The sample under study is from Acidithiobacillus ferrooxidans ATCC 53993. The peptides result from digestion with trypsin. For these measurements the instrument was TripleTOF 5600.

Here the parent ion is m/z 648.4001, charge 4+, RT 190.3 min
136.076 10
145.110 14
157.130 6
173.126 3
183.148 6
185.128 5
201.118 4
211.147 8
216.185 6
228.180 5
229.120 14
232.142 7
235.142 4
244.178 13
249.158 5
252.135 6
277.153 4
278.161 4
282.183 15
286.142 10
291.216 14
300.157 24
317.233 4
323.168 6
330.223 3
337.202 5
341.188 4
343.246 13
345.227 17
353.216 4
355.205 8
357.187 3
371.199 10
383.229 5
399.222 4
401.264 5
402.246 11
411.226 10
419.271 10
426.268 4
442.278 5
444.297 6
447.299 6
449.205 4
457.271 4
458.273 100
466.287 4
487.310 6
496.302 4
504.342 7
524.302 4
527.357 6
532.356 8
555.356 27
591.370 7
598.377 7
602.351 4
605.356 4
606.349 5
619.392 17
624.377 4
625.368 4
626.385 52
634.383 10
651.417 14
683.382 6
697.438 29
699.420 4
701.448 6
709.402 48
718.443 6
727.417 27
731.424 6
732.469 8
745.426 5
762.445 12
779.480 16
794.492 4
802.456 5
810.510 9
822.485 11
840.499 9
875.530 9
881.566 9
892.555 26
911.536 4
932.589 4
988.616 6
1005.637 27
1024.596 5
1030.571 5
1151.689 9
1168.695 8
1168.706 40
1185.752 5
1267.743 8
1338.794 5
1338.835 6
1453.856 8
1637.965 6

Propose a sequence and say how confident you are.
#1 [iTRAQ4plex]-VVDPATILALDAVYLLQFGK[iTRAQ4plex]R (probable, 90%)

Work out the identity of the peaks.
* 458.27 = b3
* 709.40 = b6-H2O
* 727.42 = b6
* 1005.64 = y7
* 892.56 = y6
* 300.16 = internal ALD
* 651.42 = y4
* 145.11 = intact tag
* 244.18 = b1
* 343.25 = b2
* 762.45 = y5-NH3
* 822.49 = b7-H2O
* 634.38 = y9^2+
* 286.14 = internal DAV
* 136.08 = Y immonium
* 1151.69 = y8-NH3
* 840.50 = b7
* 875.53 = y6-NH3
* 1267.74 = y9
* 1168.70 = y8
* 1453.86 = y11
* 504.34 = y3
* 216.19 = a1
* 487.31 = y3-NH3
* 1637.97 = y13
* 988.62 = y7-NH3
* 1338.79 = y10
* 383.23 = internal PATI
* 1024.60 = b9
* 699.42 = a6
* 449.21 = internal DAVY
* 605.36 = internal QFGK[iTRAQ4plex]
* 399.22 = internal LDAV